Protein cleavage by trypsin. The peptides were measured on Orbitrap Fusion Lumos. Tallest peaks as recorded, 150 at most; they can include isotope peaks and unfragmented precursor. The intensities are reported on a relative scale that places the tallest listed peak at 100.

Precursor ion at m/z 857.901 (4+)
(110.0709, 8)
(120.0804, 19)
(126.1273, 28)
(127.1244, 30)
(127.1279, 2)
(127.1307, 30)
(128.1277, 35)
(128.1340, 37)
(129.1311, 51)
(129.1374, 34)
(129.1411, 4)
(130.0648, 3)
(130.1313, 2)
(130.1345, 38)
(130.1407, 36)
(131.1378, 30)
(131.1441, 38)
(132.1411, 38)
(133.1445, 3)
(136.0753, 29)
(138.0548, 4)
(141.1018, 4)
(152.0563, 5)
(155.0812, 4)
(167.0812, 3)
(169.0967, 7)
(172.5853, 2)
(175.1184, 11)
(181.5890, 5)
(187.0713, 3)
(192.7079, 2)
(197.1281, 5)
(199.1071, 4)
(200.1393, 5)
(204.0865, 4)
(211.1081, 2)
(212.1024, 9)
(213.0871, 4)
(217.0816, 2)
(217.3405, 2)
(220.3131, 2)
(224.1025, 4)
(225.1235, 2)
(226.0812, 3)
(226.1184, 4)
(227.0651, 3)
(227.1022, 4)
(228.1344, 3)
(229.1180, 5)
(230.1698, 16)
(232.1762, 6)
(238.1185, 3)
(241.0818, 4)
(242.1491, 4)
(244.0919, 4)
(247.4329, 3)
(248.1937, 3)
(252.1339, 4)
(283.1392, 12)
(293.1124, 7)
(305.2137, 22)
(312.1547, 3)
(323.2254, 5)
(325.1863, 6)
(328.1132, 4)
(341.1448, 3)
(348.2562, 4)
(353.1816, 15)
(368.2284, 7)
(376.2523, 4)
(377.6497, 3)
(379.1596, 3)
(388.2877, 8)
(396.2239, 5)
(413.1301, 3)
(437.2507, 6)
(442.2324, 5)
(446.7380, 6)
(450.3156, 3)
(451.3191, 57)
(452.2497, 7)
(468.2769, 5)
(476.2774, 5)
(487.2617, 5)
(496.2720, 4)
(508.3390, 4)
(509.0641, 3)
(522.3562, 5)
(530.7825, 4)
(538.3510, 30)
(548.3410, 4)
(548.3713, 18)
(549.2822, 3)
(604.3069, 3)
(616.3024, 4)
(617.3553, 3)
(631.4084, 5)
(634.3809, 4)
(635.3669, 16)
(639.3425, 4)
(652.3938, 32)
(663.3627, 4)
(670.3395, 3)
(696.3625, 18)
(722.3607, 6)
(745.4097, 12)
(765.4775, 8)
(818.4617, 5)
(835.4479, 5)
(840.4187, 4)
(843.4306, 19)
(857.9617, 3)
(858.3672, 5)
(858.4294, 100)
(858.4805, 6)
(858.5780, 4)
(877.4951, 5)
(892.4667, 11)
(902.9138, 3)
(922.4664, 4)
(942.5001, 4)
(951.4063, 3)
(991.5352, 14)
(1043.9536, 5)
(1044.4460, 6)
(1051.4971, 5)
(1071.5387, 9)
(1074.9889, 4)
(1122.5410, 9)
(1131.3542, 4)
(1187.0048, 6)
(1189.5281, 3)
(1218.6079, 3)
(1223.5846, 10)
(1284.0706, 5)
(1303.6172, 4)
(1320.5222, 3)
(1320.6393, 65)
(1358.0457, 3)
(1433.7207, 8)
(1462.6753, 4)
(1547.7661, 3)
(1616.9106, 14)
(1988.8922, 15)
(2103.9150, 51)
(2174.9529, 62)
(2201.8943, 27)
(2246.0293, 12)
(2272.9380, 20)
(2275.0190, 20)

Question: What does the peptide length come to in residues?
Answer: Residue count: 24.

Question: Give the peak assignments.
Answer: 451.3191 = y1; 538.3510 = y2; 652.3938 = y3; 765.4775 = y4; 476.2774 = b2; 639.3425 = b3; 696.3625 = b4; 843.4306 = b5; 942.5001 = b6; 1071.5387 = b7; 1218.6079 = b8; 1462.6753 = b10; 2201.8943 = b16; 2272.9380 = b17; 634.3809 = y3-H2O; 635.3669 = y3-NH3; 877.4951 = y5-NH3; 1988.8922 = b15-H3PO4; 2103.9150 = b16-H3PO4; 2174.9529 = b17-H3PO4; 187.0713 = int DA; 200.1393 = int LN-CO; 211.1081 = int VE-H2O; 228.1344 = int LN; 229.1180 = int VE; 293.1124 = int YE; 120.0804 = immonium F; 136.0753 = immonium Y; 305.2137 = whole tag; 126.1273 = reporter; 127.1244 = reporter; 127.1279 = reporter; 127.1307 = reporter; 128.1277 = reporter; 128.1340 = reporter; 129.1311 = reporter; 129.1374 = reporter; 129.1411 = reporter; 130.1313 = reporter; 130.1345 = reporter; 130.1407 = reporter; 131.1378 = reporter; 131.1441 = reporter; 132.1411 = reporter; 133.1445 = reporter

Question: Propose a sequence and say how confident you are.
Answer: [TMTpro]-NGYGFVEFEDS[Phospho]RDADDAVYELNSK[TMTpro] (95%)

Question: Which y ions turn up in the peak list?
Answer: y1, y2, y3 and y4.

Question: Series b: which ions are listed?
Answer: b2, b3, b4, b5, b6, b7, b8, b10, b16 and b17.